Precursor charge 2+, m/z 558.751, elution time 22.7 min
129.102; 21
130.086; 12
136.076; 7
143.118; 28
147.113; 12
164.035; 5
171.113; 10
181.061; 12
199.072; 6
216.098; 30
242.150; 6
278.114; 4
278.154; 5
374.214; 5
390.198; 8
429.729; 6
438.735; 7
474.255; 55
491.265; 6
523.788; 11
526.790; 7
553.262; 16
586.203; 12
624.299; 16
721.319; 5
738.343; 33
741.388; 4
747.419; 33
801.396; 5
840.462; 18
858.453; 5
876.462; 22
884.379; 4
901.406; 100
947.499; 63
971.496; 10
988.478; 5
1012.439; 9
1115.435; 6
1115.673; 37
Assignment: SQYNAYNEK - 99%
Modifications: none | Elemental formula: C48H69N13O18 | Calculated mass: 1115.4884 Da | Bond coverage: 6 of 8 | Observed mass: 1115.487 Da | Order not shown by the fragments: S1-Q2, N7-E8
Annotated peaks: 147.113 (y(1) +K) | 390.198 (y(3) +NE) | 553.262 (y(4) +Y) | 624.299 (y(5) +A) | 738.343 (y(6) +N) | 901.406 (y(7) +Y) | 216.098 (b(2) +SQ) | 129.102 (y(1)-H2O) | 130.086 (y(1)-NH3) | 721.319 (y(6)-NH3) | 884.379 (y(7)-NH3) | 1012.439 (y(8)-NH3) | 199.072 (b(2)-NH3) | 136.076 (imm Y)
Likely also present: AVAEGAKNVMK (2+, m/z 559.31): 171.113 (b(2)) | 242.150 (b(3)) | 278.154 (y(2)) | 491.265 (y(4)) | 741.388 (b(8)) | 747.419 (y(7)) | 840.462 (b(9)) | 876.462 (y(8)) | 947.499 (y(9)) | 971.496 (b(10))

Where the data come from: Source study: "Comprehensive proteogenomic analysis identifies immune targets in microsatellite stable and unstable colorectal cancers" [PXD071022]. The sample derives from Homo sapiens. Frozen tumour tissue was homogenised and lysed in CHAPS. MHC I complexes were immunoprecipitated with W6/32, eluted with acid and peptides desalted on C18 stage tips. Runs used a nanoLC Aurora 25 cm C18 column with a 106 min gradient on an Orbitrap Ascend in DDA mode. There was no protease digestion in this experiment. The instrument in this experiment was Orbitrap Ascend.